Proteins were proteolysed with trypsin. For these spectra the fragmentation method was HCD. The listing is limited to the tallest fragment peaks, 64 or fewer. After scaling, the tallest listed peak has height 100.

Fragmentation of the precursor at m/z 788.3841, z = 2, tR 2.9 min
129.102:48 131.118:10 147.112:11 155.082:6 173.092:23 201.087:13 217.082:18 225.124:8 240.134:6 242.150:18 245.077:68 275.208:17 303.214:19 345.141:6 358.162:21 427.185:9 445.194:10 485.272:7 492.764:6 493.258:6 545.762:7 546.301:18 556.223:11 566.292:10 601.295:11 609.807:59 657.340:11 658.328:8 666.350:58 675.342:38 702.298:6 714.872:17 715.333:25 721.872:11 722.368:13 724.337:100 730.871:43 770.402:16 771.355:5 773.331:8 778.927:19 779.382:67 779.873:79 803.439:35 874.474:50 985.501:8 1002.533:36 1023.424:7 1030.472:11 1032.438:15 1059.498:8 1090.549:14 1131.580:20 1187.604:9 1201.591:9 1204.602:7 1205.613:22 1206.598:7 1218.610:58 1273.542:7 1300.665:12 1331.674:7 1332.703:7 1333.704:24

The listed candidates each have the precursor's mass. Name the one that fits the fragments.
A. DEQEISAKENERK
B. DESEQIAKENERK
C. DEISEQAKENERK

The answer is C, DEISEQAKENERK. Matched b and y ions stand at 15 for A, 15 for B and 21 for C.

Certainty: very strong, 99%
Assignments: 129.102 is y1-H2O+ | 147.112 is y1+ | 217.082 is a2+ | 245.077 is b2+ | 303.214 is y2+ | 345.141 is internal SEQ | 358.162 is b3+ | 427.185 is b4-H2O+ | 445.194 is b4+ | 492.764 is y8-H2O++ | 493.258 is y8-NH3++ | 546.301 is y4+ | 556.223 is b5-H2O+ | 566.292 is y9++ | 601.295 is y10-NH3++ | 609.807 is y10++ | 657.340 is y5-H2O+ | 666.350 is y11++ | 675.342 is y5+ | 702.298 is b6+ | 715.333 is b12++ | 721.872 is y12-H2O++ | 722.368 is y12-H2O++ M+1 | 730.871 is y12++ | 773.331 is b7+ | 779.382 is p-H2O++ | 779.873 is p-NH3++ | 803.439 is y6+ | 874.474 is y7+ | 985.501 is y8-NH3+ | 1002.533 is y8+ | 1030.472 is b9+ | 1131.580 is y9+ | 1201.591 is y10-NH3+ | 1218.610 is y10+ | 1273.542 is b11+